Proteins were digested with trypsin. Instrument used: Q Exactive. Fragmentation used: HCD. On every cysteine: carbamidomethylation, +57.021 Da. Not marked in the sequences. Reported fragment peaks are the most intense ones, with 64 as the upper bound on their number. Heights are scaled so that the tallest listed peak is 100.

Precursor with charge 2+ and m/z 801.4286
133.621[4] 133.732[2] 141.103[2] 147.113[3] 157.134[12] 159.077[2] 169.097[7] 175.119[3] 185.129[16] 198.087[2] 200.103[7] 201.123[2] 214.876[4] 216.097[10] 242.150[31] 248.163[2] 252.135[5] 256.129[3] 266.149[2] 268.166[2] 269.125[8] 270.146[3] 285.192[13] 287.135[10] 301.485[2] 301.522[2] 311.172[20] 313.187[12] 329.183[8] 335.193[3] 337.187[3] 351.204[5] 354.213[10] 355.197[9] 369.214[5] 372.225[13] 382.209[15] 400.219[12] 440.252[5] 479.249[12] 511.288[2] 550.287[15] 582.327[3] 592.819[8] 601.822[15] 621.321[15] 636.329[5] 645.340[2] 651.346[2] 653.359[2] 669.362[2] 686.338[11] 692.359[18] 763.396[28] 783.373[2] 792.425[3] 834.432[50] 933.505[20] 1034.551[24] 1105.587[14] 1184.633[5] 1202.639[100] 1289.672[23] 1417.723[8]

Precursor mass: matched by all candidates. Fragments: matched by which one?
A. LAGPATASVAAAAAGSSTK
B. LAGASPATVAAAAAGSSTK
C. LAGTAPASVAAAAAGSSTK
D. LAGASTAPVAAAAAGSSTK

Chosen: B (LAGASPATVAAAAAGSSTK).

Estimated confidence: confident
Annotated peaks: {"y_1": 147.11, "y_2": 248.16, "y_3": 335.19, "y_5": 479.25, "y_6": 550.29, "y_7": 621.32, "y_8": 692.36, "y_9": 763.40, "y_10": 834.43, "y_11": 933.51, "y_12": 1034.55, "y_13": 1105.59, "y_14": 1202.64, "y_14++": 601.82, "y_15": 1289.67, "y_15++": 645.34, "y_17": 1417.72, "b_2": 185.13, "b_3": 242.15, "b_4": 313.19, "b_5": 400.22, "b_8": 669.36, "y_14-H2O": 1184.63, "y_14-H2O++": 592.82, "y_15-H2O++": 636.33, "b_5-H2O": 382.21, "b_8-H2O": 651.35, "a_2": 157.13, "a_4": 285.19, "a_5": 372.23, "p-H2O++": 792.43, "int. PA-CO": 141.10, "int. AS": 159.08, "int. PA": 169.10, "int. GAS-H2O": 198.09, "int. AGA": 200.10, "int. TV": 201.12, "int. GAS": 216.10, "int. PAT-H2O": 252.14, "int. ASP": 256.13, "int. PAT": 270.15, "int. AGAS": 287.14, "int. PATV": 369.21, "int. PATVA": 440.25, "int. PATVAA": 511.29}